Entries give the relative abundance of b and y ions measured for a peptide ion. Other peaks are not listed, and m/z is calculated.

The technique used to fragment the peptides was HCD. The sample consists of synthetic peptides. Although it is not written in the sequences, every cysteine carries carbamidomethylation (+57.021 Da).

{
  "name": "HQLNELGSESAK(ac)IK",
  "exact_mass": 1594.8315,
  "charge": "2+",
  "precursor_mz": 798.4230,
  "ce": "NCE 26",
  "productMz": [147.11, 260.20, 266.12, 379.21, 622.29, 729.89, 735.38, 861.47, 974.55, 1095.51, 1217.64, 1330.72, 1336.65],
  "intensity": [15, 15, 71, 12, 10, 17, 14, 52, 29, 10, 12, 100, 31],
  "label": ["y1", "y2", "b2", "b3", "b5", "y13^2", "b6", "y8", "y9", "b10", "y11", "y12", "b12"]
}

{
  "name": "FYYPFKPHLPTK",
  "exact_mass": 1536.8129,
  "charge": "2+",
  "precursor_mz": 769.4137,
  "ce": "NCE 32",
  "productMz": [147.11, 248.16, 311.14, 345.21, 410.76, 458.30, 474.20, 484.29, 532.82, 595.36, 614.35, 692.41, 695.88, 820.50, 967.57, 1064.63, 1080.53, 1193.61, 1227.69],
  "intensity": [15, 14, 91, 77, 4, 15, 7, 5, 62, 4, 45, 77, 4, 16, 15, 100, 4, 9, 20],
  "label": ["y1", "y2", "b2", "y3", "y7^2", "y4", "b3", "y8^2", "y9^2", "y5", "y10^2", "y6", "y11^2", "y7", "y8", "y9", "b8", "b9", "y10"]
}

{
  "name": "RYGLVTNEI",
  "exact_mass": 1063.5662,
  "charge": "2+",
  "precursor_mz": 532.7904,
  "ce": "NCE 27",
  "productMz": [132.10, 261.14, 295.18, 320.17, 345.70, 375.19, 377.19, 402.72, 467.24, 476.24, 490.28, 589.35, 690.39, 804.44, 933.48],
  "intensity": [33, 7, 2, 2, 3, 5, 3, 2, 28, 6, 34, 100, 43, 69, 72],
  "label": ["y1", "y2", "b5^2", "b2", "b6^2", "y3", "b3", "b7^2", "b8^2", "y4", "b4", "b5", "b6", "b7", "b8"]
}

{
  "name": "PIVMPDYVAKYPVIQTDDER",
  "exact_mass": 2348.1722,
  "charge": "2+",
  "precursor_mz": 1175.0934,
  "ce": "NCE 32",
  "productMz": [175.12, 211.14, 304.16, 310.21, 419.19, 441.25, 763.32, 816.40, 915.46, 954.97, 1020.49, 1070.03, 1072.53, 1114.60, 1235.59, 1277.66, 1363.69, 1434.72, 1533.79, 1696.85, 1811.88, 1908.93],
  "intensity": [13, 73, 40, 100, 12, 13, 7, 10, 8, 24, 15, 12, 87, 9, 61, 10, 34, 53, 26, 22, 11, 73],
  "label": ["y1", "b2", "y2", "b3", "y3", "b4", "y6", "b7", "b8", "y16^2", "y17^2", "y18^2", "y9", "b10", "y10", "b11", "y11", "y12", "y13", "y14", "y15", "y16"]
}

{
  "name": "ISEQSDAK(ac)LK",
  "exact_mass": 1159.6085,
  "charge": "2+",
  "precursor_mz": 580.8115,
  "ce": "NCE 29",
  "productMz": [147.11, 201.12, 260.20, 330.17, 352.20, 416.23, 430.30, 458.22, 480.75, 501.34, 524.27, 616.37, 703.40, 731.32, 831.46, 901.43, 960.50, 1047.53],
  "intensity": [13, 34, 17, 4, 2, 12, 17, 5, 6, 23, 11, 27, 98, 2, 56, 4, 58, 100],
  "label": ["y1", "b2", "y2", "b3", "y6^2", "y7^2", "y3", "b4", "y8^2", "y4", "y9^2", "y5", "y6", "b7", "y7", "b8", "y8", "y9"]
}

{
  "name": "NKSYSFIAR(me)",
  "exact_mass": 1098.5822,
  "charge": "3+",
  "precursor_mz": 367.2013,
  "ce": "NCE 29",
  "productMz": [187.13, 189.13, 243.15, 260.17, 330.18, 364.17, 373.26, 493.24, 520.32, 580.27, 607.36, 727.34, 770.42],
  "intensity": [4, 42, 16, 100, 10, 13, 97, 7, 29, 12, 5, 5, 2],
  "label": ["y3^2", "y1", "b2", "y2", "b3", "b6^2", "y3", "b4", "y4", "b5", "y5", "b6", "y6"]
}

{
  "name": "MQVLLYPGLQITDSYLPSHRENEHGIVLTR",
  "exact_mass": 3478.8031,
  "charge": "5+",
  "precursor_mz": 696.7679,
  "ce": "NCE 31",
  "productMz": [175.12, 260.11, 276.17, 359.17, 389.25, 398.25, 472.26, 488.32, 519.79, 548.96, 585.34, 586.65, 601.40, 641.01, 658.42, 662.36, 670.02, 708.36, 730.89, 742.04, 748.41, 774.41, 779.74, 795.48, 822.42, 822.93, 879.47, 902.48, 911.48, 960.48, 961.01, 1004.52, 1015.56, 1062.04, 1112.56, 1143.62, 1169.10, 1233.13],
  "intensity": [7, 24, 1, 14, 2, 4, 12, 5, 1, 19, 14, 6, 1, 3, 9, 3, 10, 10, 4, 24, 13, 9, 10, 4, 2, 100, 18, 8, 7, 2, 9, 14, 2, 9, 14, 2, 3, 1],
  "label": ["y1", "b2", "y2", "b3", "y3", "y7^2", "b4", "y4", "y9^2", "y14^3", "b5", "y15^3", "y5", "y16^3", "y6", "y11^2", "y17^3", "y18^3", "y12^2", "y19^3", "b6", "y13^2", "y20^3", "y7", "y21^3", "y14^2", "y15^2", "b8", "y24^3", "b25^3", "y16^2", "y17^2", "b9", "y18^2", "y19^2", "b10", "y20^2", "y21^2"]
}

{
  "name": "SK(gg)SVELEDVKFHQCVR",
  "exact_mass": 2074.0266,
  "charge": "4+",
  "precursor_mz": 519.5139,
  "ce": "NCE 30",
  "productMz": [175.12, 274.19, 330.18, 350.17, 358.53, 396.87, 417.21, 423.71, 434.22, 439.88, 477.58, 487.75, 505.26, 516.28, 520.59, 537.29, 553.62, 562.28, 582.63, 594.80, 601.29, 645.32, 659.32, 699.34, 715.86, 757.39, 758.40, 780.39, 846.40, 873.44, 974.50, 1188.59],
  "intensity": [7, 4, 15, 4, 7, 8, 16, 11, 29, 6, 20, 30, 23, 14, 3, 49, 3, 25, 18, 94, 4, 45, 100, 24, 63, 3, 17, 80, 29, 13, 12, 3],
  "label": ["y1", "y2", "b2", "y5^2", "y8^3", "y9^3", "b3", "y6^2", "y3", "y10^3", "y11^3", "y7^2", "b12^3", "b4", "y12^3", "y8^2", "y13^3", "y4", "y14^3", "y9^2", "b14^3", "b5", "y10^2", "y5", "y11^2", "b12^2", "b6", "y12^2", "y6", "y14^2", "y7", "y9"]
}

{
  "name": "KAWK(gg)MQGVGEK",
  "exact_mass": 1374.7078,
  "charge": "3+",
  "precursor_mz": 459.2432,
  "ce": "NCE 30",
  "productMz": [147.11, 200.14, 276.16, 309.17, 314.68, 333.18, 374.69, 380.20, 386.22, 432.25, 444.23, 489.27, 495.76, 588.80, 617.33, 624.31, 628.36, 748.37, 759.40, 887.46, 944.48, 990.50],
  "intensity": [23, 8, 4, 4, 10, 43, 3, 7, 23, 14, 3, 100, 7, 4, 31, 2, 21, 31, 10, 2, 3, 3],
  "label": ["y1", "b2", "y2", "y6^2", "b4^2", "y3", "y7^2", "b5^2", "b3", "y4", "b6^2", "y5", "y8^2", "y9^2", "y6", "y10^2", "b4", "y7", "b5", "b6", "b7", "y8"]
}

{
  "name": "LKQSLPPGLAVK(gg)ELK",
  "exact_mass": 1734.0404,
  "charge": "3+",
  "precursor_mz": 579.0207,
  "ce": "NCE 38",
  "productMz": [147.11, 242.19, 260.20, 334.21, 365.73, 370.24, 389.24, 457.28, 467.79, 534.82, 570.36, 583.35, 631.38, 667.41, 730.45, 801.48, 821.49, 914.57, 934.57, 971.59, 1005.61, 1068.64, 1165.69],
  "intensity": [30, 22, 26, 8, 5, 12, 17, 28, 3, 37, 42, 75, 100, 10, 68, 84, 45, 19, 11, 51, 8, 71, 23],
  "label": ["y1", "b2", "y2", "b6^2", "y5^2", "b3", "y3", "b4", "b9^2", "y9^2", "b5", "y10^2", "y4", "b6", "y5", "y6", "b8", "y7", "b9", "y8", "b10", "y9", "y10"]
}

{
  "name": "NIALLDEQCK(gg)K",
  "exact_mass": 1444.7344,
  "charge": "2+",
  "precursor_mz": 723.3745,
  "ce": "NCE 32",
  "productMz": [147.11, 228.13, 299.17, 389.25, 412.26, 461.21, 517.75, 525.34, 549.28, 574.29, 609.81, 666.35, 677.34, 806.38, 921.41, 1034.49, 1147.58, 1218.61],
  "intensity": [5, 100, 90, 19, 22, 2, 7, 2, 26, 4, 6, 3, 12, 21, 47, 50, 31, 46],
  "label": ["y1", "b2", "b3", "y2", "b4", "y6^2", "y7^2", "b5", "y3", "y8^2", "y9^2", "y10^2", "y4", "y5", "y6", "y7", "y8", "y9"]
}

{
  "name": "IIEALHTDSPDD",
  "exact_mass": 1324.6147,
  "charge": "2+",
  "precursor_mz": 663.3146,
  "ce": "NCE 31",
  "productMz": [134.04, 227.18, 249.07, 346.12, 356.22, 427.26, 433.16, 540.34, 677.40, 786.29, 893.47, 899.37, 970.41, 980.50, 1099.45, 1192.58, 1212.54],
  "intensity": [9, 71, 5, 86, 13, 12, 12, 5, 8, 27, 14, 10, 24, 40, 100, 5, 17],
  "label": ["y1", "b2", "y2", "y3", "b3", "b4", "y4", "b5", "b6", "y7", "b8", "y8", "y9", "b9", "y10", "b11", "y11"]
}

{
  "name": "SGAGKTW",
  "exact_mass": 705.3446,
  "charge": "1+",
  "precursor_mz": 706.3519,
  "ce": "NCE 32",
  "productMz": [145.06, 216.10, 273.12, 306.14, 401.21, 434.24, 491.26, 502.26, 562.30],
  "intensity": [5, 14, 27, 21, 60, 19, 16, 100, 8],
  "label": ["b2", "b3", "b4", "y2", "b5", "y3", "y4", "b6", "y5"]
}

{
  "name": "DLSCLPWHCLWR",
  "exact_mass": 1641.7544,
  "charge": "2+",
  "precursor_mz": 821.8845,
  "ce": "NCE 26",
  "productMz": [175.12, 229.12, 316.15, 361.20, 474.28, 476.18, 527.76, 584.30, 589.27, 634.31, 664.31, 686.32, 707.83, 764.37, 771.37, 957.45, 1009.46, 1054.50, 1167.59, 1169.49, 1282.57, 1327.62, 1414.65],
  "intensity": [5, 7, 3, 4, 3, 11, 17, 6, 9, 12, 10, 2, 22, 14, 13, 6, 4, 100, 8, 2, 2, 4, 3],
  "label": ["y1", "b2", "b3", "y2", "y3", "b4", "y7^2", "y8^2", "b5", "y4", "y9^2", "b6", "y10^2", "y11^2", "y5", "y6", "b8", "y7", "y8", "b9", "b10", "y9", "y10"]
}